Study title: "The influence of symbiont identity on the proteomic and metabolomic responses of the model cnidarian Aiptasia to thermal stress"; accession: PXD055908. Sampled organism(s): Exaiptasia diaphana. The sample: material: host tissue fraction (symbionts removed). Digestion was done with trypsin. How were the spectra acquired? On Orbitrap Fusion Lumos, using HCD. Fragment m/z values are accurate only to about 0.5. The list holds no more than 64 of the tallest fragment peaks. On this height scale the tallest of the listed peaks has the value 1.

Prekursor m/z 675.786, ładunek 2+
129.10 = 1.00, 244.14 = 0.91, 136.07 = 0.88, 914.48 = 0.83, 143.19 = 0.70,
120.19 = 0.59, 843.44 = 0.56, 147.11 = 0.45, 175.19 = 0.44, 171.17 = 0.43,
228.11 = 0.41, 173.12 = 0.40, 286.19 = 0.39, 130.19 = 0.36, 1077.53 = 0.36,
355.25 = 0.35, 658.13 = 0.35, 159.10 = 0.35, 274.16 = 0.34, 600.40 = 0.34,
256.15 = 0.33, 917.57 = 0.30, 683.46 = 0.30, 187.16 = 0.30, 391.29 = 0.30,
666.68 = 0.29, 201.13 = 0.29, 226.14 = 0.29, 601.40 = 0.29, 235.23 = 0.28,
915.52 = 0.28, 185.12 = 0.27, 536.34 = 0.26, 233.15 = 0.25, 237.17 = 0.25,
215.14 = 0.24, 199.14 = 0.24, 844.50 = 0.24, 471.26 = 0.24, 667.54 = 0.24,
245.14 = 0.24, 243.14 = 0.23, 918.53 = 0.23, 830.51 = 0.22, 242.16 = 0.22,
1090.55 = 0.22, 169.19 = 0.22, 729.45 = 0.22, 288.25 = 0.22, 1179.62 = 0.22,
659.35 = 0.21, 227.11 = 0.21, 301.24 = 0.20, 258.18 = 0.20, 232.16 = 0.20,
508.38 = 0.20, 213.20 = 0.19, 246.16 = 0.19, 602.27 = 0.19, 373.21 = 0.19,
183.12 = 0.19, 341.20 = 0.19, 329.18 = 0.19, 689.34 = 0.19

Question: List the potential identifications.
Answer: DGTYAC[Carbamidomethyl]FYEPK - 99%

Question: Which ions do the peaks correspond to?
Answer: Imm-F (120.19); y1-H2O (129.10); Imm-Y (136.07); y1 (147.11); b2 (173.12); y2-H2O (226.14); y2 (244.14); b3-H2O (256.15); b3 (274.16); y3 (373.21); b5 (508.38); y4 (536.34); p-H2O^2+ (666.68); y5 (683.46); y6 (843.44); y6 M+1 (844.50); y7 (914.48); y7 M+1 (915.52); y8 (1077.53)